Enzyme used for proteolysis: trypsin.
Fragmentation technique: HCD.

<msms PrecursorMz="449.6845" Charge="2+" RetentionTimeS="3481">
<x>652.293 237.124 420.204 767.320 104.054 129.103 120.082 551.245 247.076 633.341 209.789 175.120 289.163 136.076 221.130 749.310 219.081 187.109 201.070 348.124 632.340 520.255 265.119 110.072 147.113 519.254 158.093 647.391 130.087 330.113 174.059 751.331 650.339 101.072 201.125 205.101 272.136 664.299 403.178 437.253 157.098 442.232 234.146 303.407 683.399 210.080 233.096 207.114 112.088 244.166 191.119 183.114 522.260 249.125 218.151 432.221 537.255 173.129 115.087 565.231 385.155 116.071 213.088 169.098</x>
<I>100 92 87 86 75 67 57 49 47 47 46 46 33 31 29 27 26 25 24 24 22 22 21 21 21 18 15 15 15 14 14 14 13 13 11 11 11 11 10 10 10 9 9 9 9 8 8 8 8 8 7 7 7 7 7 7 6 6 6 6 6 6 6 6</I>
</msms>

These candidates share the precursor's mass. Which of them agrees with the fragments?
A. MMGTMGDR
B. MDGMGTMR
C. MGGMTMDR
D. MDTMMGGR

D

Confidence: high, 99%
Assigned peaks: 175.120 -> y1 | 289.163 -> y3 | 420.204 -> y4 | 551.245 -> y5 | 652.293 -> y6 | 767.320 -> y7 | 247.076 -> b2 | 348.124 -> b3 | 158.093 -> y1-NH3 | 272.136 -> y3-NH3 | 403.178 -> y4-NH3 | 749.310 -> y7-H2O | 330.113 -> b3-H2O | 219.081 -> a2 | 205.101 -> internal TM-CO | 233.096 -> internal TM | 104.054 -> imm(M) | 112.088 -> imm(R-NH3)